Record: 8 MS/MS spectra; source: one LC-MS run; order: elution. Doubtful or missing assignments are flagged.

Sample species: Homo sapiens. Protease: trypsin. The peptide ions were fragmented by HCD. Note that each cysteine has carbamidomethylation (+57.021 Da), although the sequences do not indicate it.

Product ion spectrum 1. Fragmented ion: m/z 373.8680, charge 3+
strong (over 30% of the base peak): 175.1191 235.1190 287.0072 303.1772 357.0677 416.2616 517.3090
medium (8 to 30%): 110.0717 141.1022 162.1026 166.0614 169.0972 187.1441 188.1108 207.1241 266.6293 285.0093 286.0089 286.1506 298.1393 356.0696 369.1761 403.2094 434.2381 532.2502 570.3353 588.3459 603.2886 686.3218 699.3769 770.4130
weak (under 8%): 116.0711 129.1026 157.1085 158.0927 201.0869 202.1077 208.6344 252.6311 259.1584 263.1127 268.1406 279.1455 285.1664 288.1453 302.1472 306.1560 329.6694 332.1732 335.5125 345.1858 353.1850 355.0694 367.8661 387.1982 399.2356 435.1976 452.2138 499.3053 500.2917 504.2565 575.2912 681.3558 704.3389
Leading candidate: PHPAEATLQR
ID confidence: almost certain
Close rivals: none
Fragment annotation:
175.1191,y1
303.1772,y2
416.2616,y3
208.6344,y3++
517.3090,y4
259.1584,y4++
588.3459,y5
235.1190,b2
332.1732,b3
403.2094,b4
202.1077,b4++
532.2502,b5
266.6293,b5++
603.2886,b6
302.1472,b6++
704.3389,b7
157.1085,y1-H2O
158.0927,y1-NH3
285.1664,y2-H2O
286.1506,y2-NH3
399.2356,y3-NH3
570.3353,y5-H2O
699.3769,y6-H2O
770.4130,y7-H2O
434.2381,y8-H2O++
686.3218,b7-H2O
207.1241,a2
504.2565,a5
575.2912,a6
367.8661,precursor-H2O+++
141.1022,internal PA-CO
169.0972,internal PA
201.0869,internal AE
298.1393,internal PAE
306.1560,internal HPA
369.1761,internal PAEA
435.1976,internal HPAE
110.0717,imm(H)

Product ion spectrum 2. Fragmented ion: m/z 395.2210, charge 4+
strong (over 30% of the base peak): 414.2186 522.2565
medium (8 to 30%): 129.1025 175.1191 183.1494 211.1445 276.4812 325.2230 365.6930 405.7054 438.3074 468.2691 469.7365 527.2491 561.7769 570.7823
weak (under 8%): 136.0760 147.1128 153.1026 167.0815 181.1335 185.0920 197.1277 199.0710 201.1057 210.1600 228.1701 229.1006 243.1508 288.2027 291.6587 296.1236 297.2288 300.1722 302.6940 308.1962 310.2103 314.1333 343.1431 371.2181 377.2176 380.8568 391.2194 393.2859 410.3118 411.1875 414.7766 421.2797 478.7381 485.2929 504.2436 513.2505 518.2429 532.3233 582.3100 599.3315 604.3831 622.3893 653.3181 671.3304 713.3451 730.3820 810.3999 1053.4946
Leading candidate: KVPLPSEPMNPGRR
ID confidence: almost certain
Close rivals: none
Fragment annotation:
175.1191,y1
485.2929,y4
243.1508,y4++
599.3315,y5
300.1722,y5++
730.3820,y6
365.6930,y6++
414.2186,y7++
276.4812,y7+++
478.7381,y8++
522.2565,y9++
570.7823,y10++
380.8568,y10+++
228.1701,b2
325.2230,b3
438.3074,b4
622.3893,b6
371.2181,y3-NH3
468.2691,y4-NH3
582.3100,y5-NH3
291.6587,y5-NH3++
713.3451,y6-NH3
810.3999,y7-NH3
405.7054,y7-NH3++
469.7365,y8-H2O++
513.2505,y9-H2O++
561.7769,y10-H2O++
210.1600,b2-H2O
211.1445,b2-NH3
308.1962,b3-NH3
421.2797,b4-NH3
604.3831,b6-H2O
302.6940,b6-H2O++
297.2288,a3
410.3118,a4
167.0815,internal PS-H2O
185.0920,internal PS
197.1277,internal VP
201.1057,internal PM-CO
229.1006,internal PM
296.1236,internal PSE-H2O
310.2103,internal VPL
314.1333,internal PSE
343.1431,internal PMN
411.1875,internal PSEP
653.3181,internal PMNPGR

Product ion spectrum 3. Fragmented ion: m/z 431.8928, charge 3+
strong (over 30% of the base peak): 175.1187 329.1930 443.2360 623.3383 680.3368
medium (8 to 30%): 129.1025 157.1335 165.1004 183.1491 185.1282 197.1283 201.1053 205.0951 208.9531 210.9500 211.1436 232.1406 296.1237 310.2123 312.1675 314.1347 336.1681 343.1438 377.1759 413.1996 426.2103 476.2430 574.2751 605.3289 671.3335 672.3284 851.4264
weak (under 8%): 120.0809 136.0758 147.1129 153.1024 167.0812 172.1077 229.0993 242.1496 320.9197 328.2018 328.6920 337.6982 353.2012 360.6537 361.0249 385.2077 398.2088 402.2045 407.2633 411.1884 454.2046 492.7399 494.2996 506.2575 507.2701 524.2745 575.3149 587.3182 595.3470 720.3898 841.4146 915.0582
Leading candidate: VPLPSEPMNPGR
ID confidence: almost certain
Close rivals: none
Fragment annotation:
175.1187,y1
232.1406,y2
329.1930,y3
165.1004,y3++
443.2360,y4
574.2751,y5
671.3335,y6
336.1681,y6++
197.1283,b2
310.2123,b3
407.2633,b4
494.2996,b5
623.3383,b6
720.3898,b7
851.4264,b8
312.1675,y3-NH3
605.3289,b6-H2O
595.3470,a6
426.2103,precursor-NH3+++
183.1491,internal PL-CO
201.1053,internal PM-CO
211.1436,internal PL
229.0993,internal PM
296.1237,internal PSE-H2O
314.1347,internal PSE
343.1438,internal PMN
411.1884,internal PSEP
524.2745,internal PLPSE

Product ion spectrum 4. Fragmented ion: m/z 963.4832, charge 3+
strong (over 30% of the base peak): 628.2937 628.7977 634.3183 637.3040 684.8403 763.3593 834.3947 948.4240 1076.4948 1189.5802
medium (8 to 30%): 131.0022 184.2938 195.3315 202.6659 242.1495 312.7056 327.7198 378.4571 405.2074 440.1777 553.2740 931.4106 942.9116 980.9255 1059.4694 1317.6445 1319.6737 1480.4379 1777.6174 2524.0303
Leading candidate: NPATSVTSQGTQTLALQLQNAETQTER as its M+1 isotope
ID confidence: more likely than not
Close rivals: N[Deamidated]PATSVTSQGTQTLALQLQNAETQTER [less likely]; NPATSVTSQGTQ[Deamidated]TLALQLQNAETQTER [less likely]
Fragment annotation (first sequence):
405.2074,y3
634.3183,y5
763.3593,y6
834.3947,y7
948.4240,y8
1076.4948,y9
1189.5802,y10
1317.6445,y11
931.4106,y8-NH3
1059.4694,y9-NH3
242.1495,internal LQ

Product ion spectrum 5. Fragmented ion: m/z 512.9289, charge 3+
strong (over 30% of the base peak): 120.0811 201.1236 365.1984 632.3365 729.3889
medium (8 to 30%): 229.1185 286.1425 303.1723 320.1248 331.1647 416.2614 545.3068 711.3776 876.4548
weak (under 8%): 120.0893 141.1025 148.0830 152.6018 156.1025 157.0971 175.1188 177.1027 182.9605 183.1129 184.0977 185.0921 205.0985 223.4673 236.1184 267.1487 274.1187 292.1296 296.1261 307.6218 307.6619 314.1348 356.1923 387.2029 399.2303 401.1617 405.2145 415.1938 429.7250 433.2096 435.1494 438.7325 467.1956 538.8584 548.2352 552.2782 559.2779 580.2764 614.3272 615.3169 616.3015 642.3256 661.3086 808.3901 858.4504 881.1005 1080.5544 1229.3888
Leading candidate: DILDGFFPSELQR
ID confidence: almost certain
Close rivals: none
Fragment annotation:
175.1188,y1
416.2614,y3
545.3068,y4
632.3365,y5
729.3889,y6
365.1984,y6++
876.4548,y7
438.7325,y7++
1080.5544,y9
711.3776,y12++
229.1185,b2
808.3901,b7
399.2303,y3-NH3
614.3272,y5-H2O
615.3169,y5-NH3
307.6619,y5-H2O++
356.1923,y6-H2O++
858.4504,y7-H2O
429.7250,y7-H2O++
201.1236,a2
157.0971,internal PS-CO
177.1027,internal GF-CO
185.0921,internal PS
205.0985,internal GF
286.1425,internal LDG
296.1261,internal PSE-H2O
314.1348,internal PSE
320.1248,internal DGF
433.2096,internal LDGF
467.1956,internal DGFF
120.0811,imm(F)

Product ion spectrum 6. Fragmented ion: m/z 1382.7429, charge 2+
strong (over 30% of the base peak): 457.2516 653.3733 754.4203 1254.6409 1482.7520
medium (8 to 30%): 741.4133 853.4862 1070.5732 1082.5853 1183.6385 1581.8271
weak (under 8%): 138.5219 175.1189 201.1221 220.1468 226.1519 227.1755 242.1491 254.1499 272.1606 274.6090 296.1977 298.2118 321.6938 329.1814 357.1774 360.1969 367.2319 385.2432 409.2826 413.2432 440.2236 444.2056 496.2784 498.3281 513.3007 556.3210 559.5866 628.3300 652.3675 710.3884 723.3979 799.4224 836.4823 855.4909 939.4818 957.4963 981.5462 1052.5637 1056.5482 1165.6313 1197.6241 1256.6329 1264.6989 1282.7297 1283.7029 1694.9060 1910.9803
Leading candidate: LLASLQDLSELVVEGDTQVTPVPGGAR
ID confidence: almost certain
Close rivals: none
Fragment annotation:
175.1189,y1
360.1969,y4
457.2516,y5
556.3210,y6
653.3733,y7
754.4203,y8
853.4862,y9
981.5462,y10
1082.5853,y11
1197.6241,y12
1254.6409,y13
1482.7520,y15
1581.8271,y16
1694.9060,y17
1910.9803,y19
227.1755,b2
298.2118,b3
385.2432,b4
498.3281,b5
741.4133,b7
1070.5732,b10
1282.7297,b12
440.2236,y5-NH3
367.2319,b4-H2O
723.3979,b7-H2O
836.4823,b8-H2O
1052.5637,b10-H2O
201.1221,internal SL
242.1491,internal LQ
254.1499,internal VPG
272.1606,internal LAS
329.1814,internal SLQ
357.1774,internal LQD
444.2056,internal SLQD

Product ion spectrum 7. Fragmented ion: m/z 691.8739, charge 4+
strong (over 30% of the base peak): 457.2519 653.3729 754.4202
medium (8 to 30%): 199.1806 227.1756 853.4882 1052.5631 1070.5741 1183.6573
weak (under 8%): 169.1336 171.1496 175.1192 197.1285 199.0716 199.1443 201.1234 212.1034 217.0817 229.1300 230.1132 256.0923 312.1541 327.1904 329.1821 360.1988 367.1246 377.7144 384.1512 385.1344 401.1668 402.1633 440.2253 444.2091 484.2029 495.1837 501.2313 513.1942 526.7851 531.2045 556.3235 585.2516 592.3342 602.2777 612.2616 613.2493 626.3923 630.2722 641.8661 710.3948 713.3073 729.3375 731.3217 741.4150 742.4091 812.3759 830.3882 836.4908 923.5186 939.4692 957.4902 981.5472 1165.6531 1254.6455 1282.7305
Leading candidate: LLASLQDLSELVVEGDTQVTPVPGGAR
ID confidence: almost certain
Close rivals: none
Fragment annotation:
175.1192,y1
360.1988,y4
457.2519,y5
229.1300,y5++
556.3235,y6
653.3729,y7
327.1904,y7++
754.4202,y8
377.7144,y8++
853.4882,y9
981.5472,y10
1254.6455,y13
227.1756,b2
626.3923,b6
741.4150,b7
1070.5741,b10
1183.6573,b11
1282.7305,b12
440.2253,y5-NH3
836.4908,b8-H2O
923.5186,b9-H2O
1052.5631,b10-H2O
1165.6531,b11-H2O
199.1806,a2
169.1336,internal PV-CO
171.1496,internal VV-CO
197.1285,internal PV
199.0716,internal SE-H2O
199.1443,internal VV
201.1234,internal SL
212.1034,internal PGG
217.0817,internal SE
230.1132,internal TQ
329.1821,internal SLQ
401.1668,internal VEGD
402.1633,internal GDTQ
444.2091,internal SLQD

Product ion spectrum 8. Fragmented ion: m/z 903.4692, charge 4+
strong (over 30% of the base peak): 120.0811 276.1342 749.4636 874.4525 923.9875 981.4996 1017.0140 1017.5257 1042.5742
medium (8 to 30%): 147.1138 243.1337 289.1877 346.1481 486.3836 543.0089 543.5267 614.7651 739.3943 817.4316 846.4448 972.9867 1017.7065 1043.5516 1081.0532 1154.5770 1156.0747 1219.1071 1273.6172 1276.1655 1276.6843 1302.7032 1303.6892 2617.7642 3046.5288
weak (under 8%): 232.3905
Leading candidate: AGFLDTLQTLLEFQADVNIEDNEGNLPLHLAAK as its M+1 isotope
ID confidence: highly likely
Close rivals: none
Fragment annotation:
147.1138,y1
289.1877,y3
749.4636,y7
1276.6843,y12
817.4316,y15++
874.4525,y16++
923.9875,y17++
981.4996,y18++
1017.0140,y19++
1081.0532,y20++
1154.5770,y21++
1219.1071,y22++
276.1342,b3
846.4448,b8
1302.7032,b12
972.9867,y18-NH3++
1042.5742,b10-H2O
1043.5516,b10-NH3
243.1337,internal LE
120.0811,imm(F)